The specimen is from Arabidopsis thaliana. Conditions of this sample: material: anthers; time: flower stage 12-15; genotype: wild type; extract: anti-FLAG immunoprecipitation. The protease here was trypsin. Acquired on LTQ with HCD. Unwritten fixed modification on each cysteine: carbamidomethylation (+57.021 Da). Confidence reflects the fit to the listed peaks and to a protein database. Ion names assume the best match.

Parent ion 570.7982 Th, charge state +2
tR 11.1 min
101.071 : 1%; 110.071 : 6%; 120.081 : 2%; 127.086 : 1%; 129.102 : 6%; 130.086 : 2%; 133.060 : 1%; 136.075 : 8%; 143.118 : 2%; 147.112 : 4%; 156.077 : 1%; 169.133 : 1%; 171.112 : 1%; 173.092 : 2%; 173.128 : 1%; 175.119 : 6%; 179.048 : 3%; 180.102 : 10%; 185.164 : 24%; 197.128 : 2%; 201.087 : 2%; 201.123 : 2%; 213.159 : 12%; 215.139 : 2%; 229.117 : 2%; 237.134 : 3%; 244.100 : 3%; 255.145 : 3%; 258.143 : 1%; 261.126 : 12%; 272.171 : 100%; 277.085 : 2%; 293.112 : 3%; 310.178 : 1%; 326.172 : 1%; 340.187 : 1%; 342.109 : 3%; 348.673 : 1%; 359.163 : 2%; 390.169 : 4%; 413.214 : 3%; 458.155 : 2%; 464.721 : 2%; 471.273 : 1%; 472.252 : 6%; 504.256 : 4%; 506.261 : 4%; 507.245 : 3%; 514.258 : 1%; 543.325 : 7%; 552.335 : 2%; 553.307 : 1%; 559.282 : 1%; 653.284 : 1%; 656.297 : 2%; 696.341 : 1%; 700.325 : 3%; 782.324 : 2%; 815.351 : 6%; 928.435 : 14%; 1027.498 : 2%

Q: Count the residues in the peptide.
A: Length: 10 residues.

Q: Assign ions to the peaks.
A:
y1 147.112
y3 413.214
y6 700.325
y7 815.351
y8 928.435
y8^2+ 464.721
y9 1027.498
y9^2+ 514.258
b2 213.159
y1-H2O 129.102
y1-NH3 130.086
y2-H2O 258.143
a2 185.164
imm. H 110.071

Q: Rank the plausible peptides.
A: IVLDESAHEK
Est. probability: 0.99

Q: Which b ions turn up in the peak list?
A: b2.